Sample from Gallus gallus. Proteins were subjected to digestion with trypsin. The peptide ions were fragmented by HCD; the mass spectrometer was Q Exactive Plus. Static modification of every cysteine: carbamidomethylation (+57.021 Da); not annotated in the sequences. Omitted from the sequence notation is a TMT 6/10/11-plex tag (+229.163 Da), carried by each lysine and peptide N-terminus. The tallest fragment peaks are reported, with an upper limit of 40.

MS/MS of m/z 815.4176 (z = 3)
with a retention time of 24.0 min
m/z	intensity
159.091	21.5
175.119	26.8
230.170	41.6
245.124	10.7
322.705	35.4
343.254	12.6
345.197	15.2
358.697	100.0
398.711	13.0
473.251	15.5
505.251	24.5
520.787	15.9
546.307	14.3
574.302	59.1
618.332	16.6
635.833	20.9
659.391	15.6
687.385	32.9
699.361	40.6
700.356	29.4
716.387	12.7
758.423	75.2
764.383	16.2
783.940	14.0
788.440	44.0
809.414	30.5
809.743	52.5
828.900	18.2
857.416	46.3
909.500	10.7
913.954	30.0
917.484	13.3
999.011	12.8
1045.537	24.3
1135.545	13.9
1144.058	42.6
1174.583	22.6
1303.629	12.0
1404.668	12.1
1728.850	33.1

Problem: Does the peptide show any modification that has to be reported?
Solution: None.

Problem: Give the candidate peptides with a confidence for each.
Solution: ASGRDPLNTEEQEGLLGWSR (near certain)

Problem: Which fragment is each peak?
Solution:
- b5++, 358.697
- p-NH3+++, 809.743
- b14++, 857.416
- y7, 788.440
- whole tag, 230.170
- b5-NH3, 699.361
- y15, 1728.850
- p-H2O+++, 809.414
- b15++, 913.954
- b11++, 700.356
- y1, 175.119
- y4, 505.251
- y9, 1045.537
- y10, 1174.583
- imm W, 159.091
- b10++, 635.833
- b13++, 828.900
- y5, 618.332
- b12++, 764.383
- b8++, 520.787
- y8, 917.484
- b6-NH3++, 398.711
- b17++, 999.011
- b5, 716.387
- y12, 1404.668
- y11, 1303.629
- y2-NH3, 245.124
- b7-NH3, 909.500

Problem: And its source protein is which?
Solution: Tankyrase 1 binding protein 1 (TNKS1BP1, A0A8V1A0V8), residues 712 to 731.

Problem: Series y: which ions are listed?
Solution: y1, y4, y5, y7, y8, y9, y10, y11, y12 and y15.